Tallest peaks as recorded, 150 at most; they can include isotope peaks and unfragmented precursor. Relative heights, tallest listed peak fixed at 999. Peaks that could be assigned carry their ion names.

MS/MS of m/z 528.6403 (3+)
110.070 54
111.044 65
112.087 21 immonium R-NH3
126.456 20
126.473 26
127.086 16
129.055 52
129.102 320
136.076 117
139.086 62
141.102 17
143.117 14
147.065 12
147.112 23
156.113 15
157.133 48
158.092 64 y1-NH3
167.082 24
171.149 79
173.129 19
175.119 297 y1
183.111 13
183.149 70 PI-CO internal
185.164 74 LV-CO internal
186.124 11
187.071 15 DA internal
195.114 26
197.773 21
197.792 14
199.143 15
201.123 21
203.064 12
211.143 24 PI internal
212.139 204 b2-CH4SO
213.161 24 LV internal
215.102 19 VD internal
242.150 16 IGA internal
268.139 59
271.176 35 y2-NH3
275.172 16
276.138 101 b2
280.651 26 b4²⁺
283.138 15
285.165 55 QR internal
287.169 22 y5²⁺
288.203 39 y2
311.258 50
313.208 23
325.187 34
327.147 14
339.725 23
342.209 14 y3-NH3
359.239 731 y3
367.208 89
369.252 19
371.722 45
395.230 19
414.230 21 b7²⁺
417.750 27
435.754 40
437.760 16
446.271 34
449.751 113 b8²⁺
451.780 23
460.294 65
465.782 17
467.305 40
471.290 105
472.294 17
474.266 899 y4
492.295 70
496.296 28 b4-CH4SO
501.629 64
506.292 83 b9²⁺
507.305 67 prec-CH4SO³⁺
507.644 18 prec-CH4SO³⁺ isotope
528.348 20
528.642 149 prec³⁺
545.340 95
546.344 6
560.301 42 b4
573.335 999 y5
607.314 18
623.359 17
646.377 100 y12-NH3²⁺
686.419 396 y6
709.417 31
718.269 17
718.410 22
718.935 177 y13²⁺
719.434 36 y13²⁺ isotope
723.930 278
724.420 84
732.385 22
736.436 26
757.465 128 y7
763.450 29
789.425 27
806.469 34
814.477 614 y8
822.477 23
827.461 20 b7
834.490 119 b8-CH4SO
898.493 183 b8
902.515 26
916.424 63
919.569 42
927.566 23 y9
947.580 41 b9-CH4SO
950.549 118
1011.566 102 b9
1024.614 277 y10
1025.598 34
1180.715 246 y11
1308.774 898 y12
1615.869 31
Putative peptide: M[Oxidation]KQRPIGALVDALR - 99%
Matched intensity: 71%
Measured neutral mass: 1582.899 Da
Order not fixed by the main ion series: none

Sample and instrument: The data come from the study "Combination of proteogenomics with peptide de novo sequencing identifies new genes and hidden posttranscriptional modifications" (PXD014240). Biological source: Sordaria macrospora. The sample: strain: R19027 (wild type); genotype: wild type; genome: PRJNA391581; material: mycelium; time: 7 days; medium: BMM liquid medium; method: trypsin digestion, pH 8. The digest was prepared with trypsin.